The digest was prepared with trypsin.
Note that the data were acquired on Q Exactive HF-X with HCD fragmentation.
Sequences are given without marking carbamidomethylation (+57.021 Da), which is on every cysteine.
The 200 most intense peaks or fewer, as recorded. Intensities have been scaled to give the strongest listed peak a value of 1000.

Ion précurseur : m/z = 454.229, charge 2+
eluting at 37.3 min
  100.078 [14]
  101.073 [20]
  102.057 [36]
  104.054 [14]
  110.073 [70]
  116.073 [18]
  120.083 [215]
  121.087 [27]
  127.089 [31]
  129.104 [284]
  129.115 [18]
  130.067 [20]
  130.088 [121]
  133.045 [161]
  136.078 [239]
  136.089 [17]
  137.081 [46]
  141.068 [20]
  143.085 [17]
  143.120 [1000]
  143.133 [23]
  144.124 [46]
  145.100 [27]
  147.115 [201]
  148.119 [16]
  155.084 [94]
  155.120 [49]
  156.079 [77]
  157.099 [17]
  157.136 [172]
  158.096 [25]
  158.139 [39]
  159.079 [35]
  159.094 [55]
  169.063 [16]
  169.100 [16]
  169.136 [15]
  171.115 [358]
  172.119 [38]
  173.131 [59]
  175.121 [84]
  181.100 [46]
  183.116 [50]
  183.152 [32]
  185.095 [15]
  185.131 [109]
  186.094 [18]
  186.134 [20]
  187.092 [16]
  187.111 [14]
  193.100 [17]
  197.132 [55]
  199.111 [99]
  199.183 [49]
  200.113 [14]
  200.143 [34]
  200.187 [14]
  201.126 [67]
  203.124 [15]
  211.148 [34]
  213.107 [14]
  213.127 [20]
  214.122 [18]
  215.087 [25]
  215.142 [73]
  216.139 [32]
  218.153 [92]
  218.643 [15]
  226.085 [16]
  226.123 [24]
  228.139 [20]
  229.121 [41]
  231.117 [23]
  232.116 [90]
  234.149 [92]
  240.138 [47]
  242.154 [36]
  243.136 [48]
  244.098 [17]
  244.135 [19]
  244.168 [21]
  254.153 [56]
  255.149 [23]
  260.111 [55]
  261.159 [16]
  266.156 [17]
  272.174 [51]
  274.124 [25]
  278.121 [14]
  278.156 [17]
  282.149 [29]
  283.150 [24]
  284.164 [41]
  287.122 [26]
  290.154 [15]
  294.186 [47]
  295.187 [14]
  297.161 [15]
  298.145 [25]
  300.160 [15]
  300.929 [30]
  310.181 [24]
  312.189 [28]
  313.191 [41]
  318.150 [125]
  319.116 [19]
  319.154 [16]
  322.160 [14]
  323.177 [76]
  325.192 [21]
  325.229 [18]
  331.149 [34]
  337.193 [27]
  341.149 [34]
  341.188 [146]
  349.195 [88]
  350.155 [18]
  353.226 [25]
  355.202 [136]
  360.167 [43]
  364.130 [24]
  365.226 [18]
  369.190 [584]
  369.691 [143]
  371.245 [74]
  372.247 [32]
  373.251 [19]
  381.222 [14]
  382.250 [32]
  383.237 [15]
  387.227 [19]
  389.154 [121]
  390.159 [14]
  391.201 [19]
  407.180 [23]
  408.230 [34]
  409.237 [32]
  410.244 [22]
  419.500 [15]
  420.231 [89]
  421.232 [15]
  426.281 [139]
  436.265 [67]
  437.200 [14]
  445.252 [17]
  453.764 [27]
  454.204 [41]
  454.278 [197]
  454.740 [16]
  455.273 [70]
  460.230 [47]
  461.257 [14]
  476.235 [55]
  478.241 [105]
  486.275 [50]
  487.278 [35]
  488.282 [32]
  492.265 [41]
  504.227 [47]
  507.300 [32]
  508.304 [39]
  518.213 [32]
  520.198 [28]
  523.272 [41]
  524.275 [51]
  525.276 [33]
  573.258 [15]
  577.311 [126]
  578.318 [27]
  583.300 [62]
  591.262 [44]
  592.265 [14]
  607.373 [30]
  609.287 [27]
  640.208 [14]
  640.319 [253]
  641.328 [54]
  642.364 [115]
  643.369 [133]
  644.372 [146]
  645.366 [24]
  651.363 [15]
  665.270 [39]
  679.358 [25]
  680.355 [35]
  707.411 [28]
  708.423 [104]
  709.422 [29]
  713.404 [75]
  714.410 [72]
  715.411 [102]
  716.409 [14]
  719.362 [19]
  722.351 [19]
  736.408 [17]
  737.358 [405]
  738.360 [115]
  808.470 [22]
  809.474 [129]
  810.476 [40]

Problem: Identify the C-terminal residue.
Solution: It is lysine (K).

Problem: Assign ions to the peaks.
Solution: [(147.115, "y1"), (218.153, "y2"), (349.195, "y3"), (478.241, "y4"), (577.311, "y5"), (171.115, "b2"), (331.149, "b3"), (129.104, "y1-H2O"), (130.088, "y1-NH3"), (200.143, "y2-H2O"), (201.126, "y2-NH3"), (460.230, "y4-H2O"), (360.167, "y6-H2O^2"), (143.120, "a2"), (389.154, "int(CVE)"), (520.198, "int(CVEM)"), (102.057, "immonium E"), (104.054, "immonium M"), (133.045, "immonium C(cam)"), (144.124, "a2 iso1"), (148.119, "y1 iso1"), (172.119, "b2 iso1"), (390.159, "int(CVE) iso1"), (578.318, "y5 iso1")]

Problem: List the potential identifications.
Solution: GLCVEMAK
Match confidence: firm

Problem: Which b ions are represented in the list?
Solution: b2 and b3.

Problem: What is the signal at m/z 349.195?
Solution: m/z 349.195 is due to y3, that is, the last 3 residues (MAK), charge 1+.